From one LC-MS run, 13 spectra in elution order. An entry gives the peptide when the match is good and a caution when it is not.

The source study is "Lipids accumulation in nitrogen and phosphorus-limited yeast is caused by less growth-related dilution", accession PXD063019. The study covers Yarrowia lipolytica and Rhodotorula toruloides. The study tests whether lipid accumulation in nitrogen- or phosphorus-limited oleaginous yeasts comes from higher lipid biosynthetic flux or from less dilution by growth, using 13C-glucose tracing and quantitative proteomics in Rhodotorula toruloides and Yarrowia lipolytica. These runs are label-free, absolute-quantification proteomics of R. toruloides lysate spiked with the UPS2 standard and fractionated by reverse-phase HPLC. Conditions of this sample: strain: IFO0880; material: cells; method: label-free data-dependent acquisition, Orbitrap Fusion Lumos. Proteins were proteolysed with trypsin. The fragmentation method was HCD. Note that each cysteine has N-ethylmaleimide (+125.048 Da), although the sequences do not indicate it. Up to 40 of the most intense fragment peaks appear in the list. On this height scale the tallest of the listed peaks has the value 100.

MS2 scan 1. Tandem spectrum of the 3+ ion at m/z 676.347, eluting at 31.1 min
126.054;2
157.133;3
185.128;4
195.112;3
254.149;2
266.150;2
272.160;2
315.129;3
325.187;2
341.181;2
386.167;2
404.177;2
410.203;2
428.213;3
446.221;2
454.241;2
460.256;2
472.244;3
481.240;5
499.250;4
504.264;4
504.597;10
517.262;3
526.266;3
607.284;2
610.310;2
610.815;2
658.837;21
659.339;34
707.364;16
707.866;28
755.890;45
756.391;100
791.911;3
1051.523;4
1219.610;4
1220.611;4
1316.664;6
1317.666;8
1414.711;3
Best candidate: LASSSAPPPPAPTAAEQHAAR
Assignment confidence: 90%
Cleavages seen: 8 of 20 | Precursor neutral mass: 2026.019 Da | Residues the ladder does not order: L1-A2, P10-A11, P12-R21
Ion assignments:
- a2, 157.133
- b2, 185.128
- b3-H2O, 254.149
- internal APP, 266.150
- b3, 272.160
- b4-H2O, 341.181
- b5-H2O, 428.213
- b5, 446.221
- internal PPPPA, 460.256
- b6-H2O, 499.250
- b6, 517.262
- y10^2, 526.266
- y12^2, 610.310
- y12^2+i, 610.815
- y13^2, 658.837
- y13^2+i, 659.339
- y14^2, 707.364
- y15^2, 755.890
- y10, 1051.523
- y12, 1219.610
- y12+i, 1220.611

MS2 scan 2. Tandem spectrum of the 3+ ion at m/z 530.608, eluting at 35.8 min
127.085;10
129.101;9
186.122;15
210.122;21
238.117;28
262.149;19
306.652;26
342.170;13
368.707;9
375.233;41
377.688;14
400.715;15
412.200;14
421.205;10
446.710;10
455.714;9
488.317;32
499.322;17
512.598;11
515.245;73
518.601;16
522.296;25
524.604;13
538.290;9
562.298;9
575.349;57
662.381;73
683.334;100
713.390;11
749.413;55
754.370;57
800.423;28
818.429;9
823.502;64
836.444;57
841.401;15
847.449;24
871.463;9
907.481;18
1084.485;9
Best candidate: KDEAAPAASSSSLLSR
Assignment confidence: 99%
Cleavages seen: 10 of 15 | Precursor neutral mass: 1588.802 Da | Residues the ladder does not order: K1-A5, S15-R16
Ion assignments:
- y2, 262.149
- b6^2, 306.652
- b7^2, 342.170
- y3, 375.233
- b8^2, 377.688
- b9-H2O^2, 412.200
- b9^2, 421.205
- b10-H2O^2, 455.714
- y4, 488.317
- b5, 515.245
- p-H2O^3, 524.604
- y11^2, 538.290
- y5, 575.349
- y6, 662.381
- b7, 683.334
- y7, 749.413
- b8, 754.370
- y8-H2O, 818.429
- y8, 836.444
- b9, 841.401
- y9, 907.481
- b12-H2O, 1084.485

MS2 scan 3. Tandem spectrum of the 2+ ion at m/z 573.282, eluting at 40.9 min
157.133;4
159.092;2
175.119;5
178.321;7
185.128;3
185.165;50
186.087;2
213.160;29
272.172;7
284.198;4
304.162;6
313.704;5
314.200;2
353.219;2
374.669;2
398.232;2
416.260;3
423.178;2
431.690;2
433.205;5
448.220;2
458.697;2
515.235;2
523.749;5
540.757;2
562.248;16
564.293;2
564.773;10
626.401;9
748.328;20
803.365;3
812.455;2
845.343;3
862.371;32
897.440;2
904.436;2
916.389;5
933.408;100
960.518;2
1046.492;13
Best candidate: VLANWEEER
Assignment confidence: 99%
Cleavages seen: 8 of 8 | Precursor neutral mass: 1144.549 Da | Residues the ladder does not order: none
Ion assignments:
- internal LA-CO, 157.133
- immonium W, 159.092
- y1, 175.119
- internal LA, 185.128
- a2, 185.165
- internal AN, 186.087
- b2, 213.160
- b3, 284.198
- y2, 304.162
- y5^2, 374.669
- y6-NH3^2, 423.178
- y6^2, 431.690
- y3, 433.205
- y7-NH3^2, 458.697
- y8-NH3^2, 515.235
- y8^2, 523.749
- y4, 562.248
- p-NH3^2, 564.773
- y5, 748.328
- y6-NH3, 845.343
- y6, 862.371
- y7-NH3, 916.389
- y7, 933.408
- y8, 1046.492

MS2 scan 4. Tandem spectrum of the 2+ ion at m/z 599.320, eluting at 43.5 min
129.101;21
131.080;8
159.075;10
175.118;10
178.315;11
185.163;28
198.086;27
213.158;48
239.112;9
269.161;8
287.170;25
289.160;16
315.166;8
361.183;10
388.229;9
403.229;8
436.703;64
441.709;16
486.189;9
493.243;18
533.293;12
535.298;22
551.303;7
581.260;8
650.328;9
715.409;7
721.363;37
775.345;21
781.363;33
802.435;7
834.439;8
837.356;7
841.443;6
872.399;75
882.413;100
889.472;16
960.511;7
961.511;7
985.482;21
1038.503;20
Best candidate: IVLPPTDGEEK
Assignment confidence: 90%
Cleavages seen: 3 of 10 | Precursor neutral mass: 1196.625 Da | Residues the ladder does not order: I1-V2, P5-K11
Ion assignments:
- y1-H2O, 129.101
- a2, 185.163
- b2, 213.158
- y8^2, 436.703
- y9^2, 493.243
- y7, 775.345
- y8, 872.399
- y9, 985.482

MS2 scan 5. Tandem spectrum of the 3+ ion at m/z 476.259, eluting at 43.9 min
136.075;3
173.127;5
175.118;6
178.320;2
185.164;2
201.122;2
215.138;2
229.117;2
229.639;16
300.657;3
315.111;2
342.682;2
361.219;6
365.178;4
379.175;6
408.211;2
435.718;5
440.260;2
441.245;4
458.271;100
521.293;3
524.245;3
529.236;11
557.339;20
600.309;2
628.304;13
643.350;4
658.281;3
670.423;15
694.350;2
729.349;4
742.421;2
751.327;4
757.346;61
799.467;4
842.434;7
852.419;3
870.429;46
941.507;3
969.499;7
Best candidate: GREGEVEIVPSVR
Assignment confidence: 99%
Cleavages seen: 7 of 12 | Precursor neutral mass: 1425.755 Da | Residues the ladder does not order: G1-E5, S11-V12
Ion assignments:
- y1, 175.118
- internal EV-CO, 201.122
- internal EV, 229.117
- y4^2, 229.639
- y3, 361.219
- b7^2, 379.175
- b8^2, 435.718
- y4-H2O, 440.260
- y4-NH3, 441.245
- y4, 458.271
- b5, 529.236
- y5, 557.339
- a6, 600.309
- b6, 628.304
- y6, 670.423
- a7, 729.349
- b7, 757.346
- y7, 799.467
- a8, 842.434
- b8-H2O, 852.419
- b8, 870.429
- a9, 941.507
- b9, 969.499

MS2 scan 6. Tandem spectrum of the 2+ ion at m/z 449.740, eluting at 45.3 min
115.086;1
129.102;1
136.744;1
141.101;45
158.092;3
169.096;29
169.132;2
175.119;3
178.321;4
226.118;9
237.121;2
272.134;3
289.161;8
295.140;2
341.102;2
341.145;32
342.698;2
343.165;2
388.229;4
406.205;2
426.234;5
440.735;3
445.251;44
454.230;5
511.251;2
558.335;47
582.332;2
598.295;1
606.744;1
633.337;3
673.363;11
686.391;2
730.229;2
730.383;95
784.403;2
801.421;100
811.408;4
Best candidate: APGDGLNVR
Assignment confidence: 55%
Could also be: APDGGLNVR, 15%; none of these, 30%
Precursor neutral mass: 897.465 Da
Ion assignments under the best match:
- a2, 141.101
- y1-NH3, 158.092
- b2, 169.096
- y1, 175.119
- b3, 226.118
- b4, 341.145
- y3, 388.229
- p-H2O^2, 440.735
- b6, 511.251
- y5, 558.335
- y6, 673.363
- y7, 730.383

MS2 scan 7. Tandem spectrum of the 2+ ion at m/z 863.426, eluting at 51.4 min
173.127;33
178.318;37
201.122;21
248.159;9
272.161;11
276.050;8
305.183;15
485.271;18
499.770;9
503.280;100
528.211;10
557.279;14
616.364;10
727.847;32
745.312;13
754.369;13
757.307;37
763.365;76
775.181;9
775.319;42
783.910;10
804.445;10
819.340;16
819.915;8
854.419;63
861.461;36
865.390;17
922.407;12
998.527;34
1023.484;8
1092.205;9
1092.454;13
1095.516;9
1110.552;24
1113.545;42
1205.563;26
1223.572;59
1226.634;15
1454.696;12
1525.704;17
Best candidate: SIACLDHGSTLPTGTK
Assignment confidence: 99%
Cleavages seen: 12 of 15 | Precursor neutral mass: 1724.837 Da | Residues the ladder does not order: S9-T10, P12-T13, T15-K16
Ion assignments:
- a2, 173.127
- b2, 201.122
- y2, 248.159
- b3, 272.161
- y3, 305.183
- y5-H2O, 485.271
- y10^2, 499.770
- y5, 503.280
- internal ACLD, 528.211
- y11^2, 557.279
- y6, 616.364
- y13^2, 727.847
- y14-H2O^2, 754.369
- y14^2, 763.365
- y8, 804.445
- y15^2, 819.915
- p-H2O^2, 854.419
- y9, 861.461
- b7, 865.390
- b8, 922.407
- y10, 998.527
- y11, 1113.545
- b11-H2O, 1205.563
- b11, 1223.572
- y12, 1226.634
- y13, 1454.696
- y14, 1525.704

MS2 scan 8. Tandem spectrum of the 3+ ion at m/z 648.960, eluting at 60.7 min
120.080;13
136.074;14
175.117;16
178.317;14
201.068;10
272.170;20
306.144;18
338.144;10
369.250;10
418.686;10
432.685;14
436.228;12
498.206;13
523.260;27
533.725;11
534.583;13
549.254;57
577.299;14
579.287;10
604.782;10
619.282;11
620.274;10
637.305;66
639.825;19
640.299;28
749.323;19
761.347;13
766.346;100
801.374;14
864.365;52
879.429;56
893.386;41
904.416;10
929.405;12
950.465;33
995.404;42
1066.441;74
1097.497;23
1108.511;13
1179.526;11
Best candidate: AHEIQGCMALENSFNR
Assignment confidence: 99%
Cleavages seen: 10 of 15 | Precursor neutral mass: 1943.858 Da | Residues the ladder does not order: A1-E3, I4-Q5, G6-C7, F14-N15
Ion assignments:
- immonium F, 120.080
- y1, 175.117
- b3, 338.144
- b7^2, 432.685
- y3, 436.228
- b8^2, 498.206
- y4, 523.260
- b9^2, 533.725
- b5, 579.287
- b6-NH3, 619.282
- y5-NH3, 620.274
- y5, 637.305
- y6-NH3, 749.323
- y6, 766.346
- b7, 864.365
- y7, 879.429
- y8, 950.465
- b8, 995.404
- b9, 1066.441
- b10, 1179.526

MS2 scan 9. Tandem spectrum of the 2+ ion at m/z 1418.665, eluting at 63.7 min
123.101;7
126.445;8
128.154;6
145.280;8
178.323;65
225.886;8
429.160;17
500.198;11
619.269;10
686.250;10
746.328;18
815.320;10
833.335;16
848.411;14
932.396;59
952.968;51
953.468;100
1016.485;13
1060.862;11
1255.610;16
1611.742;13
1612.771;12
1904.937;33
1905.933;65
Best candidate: GEPSEDAFVPPVSPGDAPAPAPSTAESTR
Assignment confidence: 90%
Cleavages seen: 8 of 28 | Precursor neutral mass: 2835.315 Da | Residues the ladder does not order: G1-E5, D6-A7, P10-V12, S13-D16, A17-A19, P20-A21, P22-R29
Ion assignments:
- internal PSED, 429.160
- b5, 500.198
- b7, 686.250
- b8-H2O, 815.320
- b8, 833.335
- y8, 848.411
- b9, 932.396
- y20^2, 952.968
- y20^2+i, 953.468
- y10, 1016.485
- y13, 1255.610
- y17, 1611.742
- y20, 1904.937
- y20+i, 1905.933

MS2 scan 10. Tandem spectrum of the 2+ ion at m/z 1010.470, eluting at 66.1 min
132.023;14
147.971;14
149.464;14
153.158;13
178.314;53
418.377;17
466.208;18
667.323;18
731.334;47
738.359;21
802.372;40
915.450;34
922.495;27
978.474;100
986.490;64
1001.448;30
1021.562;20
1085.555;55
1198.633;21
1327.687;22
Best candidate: MGFNDQEIVALAGAHSM[Oxidation]GR
Assignment confidence: 90%
Cleavages seen: 8 of 18 | Precursor neutral mass: 2018.925 Da | Residues the ladder does not order: M1-Q6, G13-H15, S16-R19
Ion assignments:
- y4, 466.208
- y7, 731.334
- y8, 802.372
- y9, 915.450
- y10-CH4SO, 922.495
- p-CH4SO^2, 978.474
- y10, 986.490
- y11-CH4SO, 1021.562
- y11, 1085.555
- y12, 1198.633
- y13, 1327.687

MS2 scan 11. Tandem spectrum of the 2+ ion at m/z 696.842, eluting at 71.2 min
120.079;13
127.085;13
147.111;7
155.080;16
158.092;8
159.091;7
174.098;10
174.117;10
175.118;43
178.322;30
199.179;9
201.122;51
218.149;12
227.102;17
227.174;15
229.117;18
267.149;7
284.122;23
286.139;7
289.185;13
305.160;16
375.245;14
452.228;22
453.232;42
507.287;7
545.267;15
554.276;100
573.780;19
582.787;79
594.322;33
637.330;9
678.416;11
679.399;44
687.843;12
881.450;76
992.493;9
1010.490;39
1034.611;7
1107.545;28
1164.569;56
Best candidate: DLGPEWTSAFAAK
Assignment confidence: 99%
Cleavages seen: 9 of 12 | Precursor neutral mass: 1391.669 Da | Residues the ladder does not order: D1-L2, W6-T7, A9-F10
Ion assignments:
- immonium F, 120.079
- internal GP-CO, 127.085
- y1, 147.111
- internal GP, 155.080
- immonium W, 159.091
- a2, 201.122
- y2, 218.149
- internal PE, 227.102
- b2, 229.117
- internal GPE, 284.122
- b3, 286.139
- y3, 289.185
- y5, 507.287
- y10-H2O^2, 545.267
- y10^2, 554.276
- y11-H2O^2, 573.780
- y11^2, 582.787
- y6, 594.322
- p-H2O^2, 687.843
- y8, 881.450
- y9-H2O, 992.493
- y9, 1010.490
- y10, 1107.545
- y11, 1164.569

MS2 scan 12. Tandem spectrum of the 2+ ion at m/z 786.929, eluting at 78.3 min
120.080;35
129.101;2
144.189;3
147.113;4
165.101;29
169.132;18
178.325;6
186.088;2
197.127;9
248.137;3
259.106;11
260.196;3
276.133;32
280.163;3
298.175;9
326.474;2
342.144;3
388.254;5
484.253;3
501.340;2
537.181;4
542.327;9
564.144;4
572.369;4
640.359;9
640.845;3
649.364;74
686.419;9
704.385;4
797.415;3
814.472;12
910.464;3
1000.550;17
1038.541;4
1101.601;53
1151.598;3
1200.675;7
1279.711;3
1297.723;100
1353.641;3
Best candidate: FQPVTWQNALGAIK
Assignment confidence: 99%
Cleavages seen: 11 of 13 | Precursor neutral mass: 1571.843 Da | Residues the ladder does not order: F1-Q2, G11-A12
Ion assignments:
- immonium F, 120.080
- y1-H2O, 129.101
- y1, 147.113
- internal PV-CO, 169.132
- internal NA, 186.088
- internal PV, 197.127
- a2, 248.137
- b2-NH3, 259.106
- y2, 260.196
- b2, 276.133
- internal PVT-H2O, 280.163
- internal PVT, 298.175
- y4, 388.254
- internal PVTW, 484.253
- y5, 501.340
- y6, 572.369
- y12-H2O^2, 640.359
- y12-NH3^2, 640.845
- y12^2, 649.364
- y7, 686.419
- y13-H2O^2, 704.385
- y8, 814.472
- y9, 1000.550
- y10, 1101.601
- y11, 1200.675
- y12-H2O, 1279.711
- y12, 1297.723

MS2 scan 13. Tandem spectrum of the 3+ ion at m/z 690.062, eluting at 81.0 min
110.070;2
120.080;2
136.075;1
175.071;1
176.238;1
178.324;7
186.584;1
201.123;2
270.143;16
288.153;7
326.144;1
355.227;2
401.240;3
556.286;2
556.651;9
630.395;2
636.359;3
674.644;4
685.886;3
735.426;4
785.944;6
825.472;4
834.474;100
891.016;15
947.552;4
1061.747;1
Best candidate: SSILPTVVSLSTDRIPNIR
Assignment confidence: 90%
Cleavages seen: 8 of 18 | Precursor neutral mass: 2067.164 Da | Residues the ladder does not order: S9-I18
Ion assignments:
- b2, 175.071
- internal SI, 201.123
- b3-H2O, 270.143
- b3, 288.153
- b4, 401.240
- y11^2, 636.359
- y12^2, 685.886
- y13^2, 735.426
- y14^2, 785.944
- b16-NH3^2, 825.472
- y15^2, 834.474
- y16^2, 891.016
- b18^2, 947.552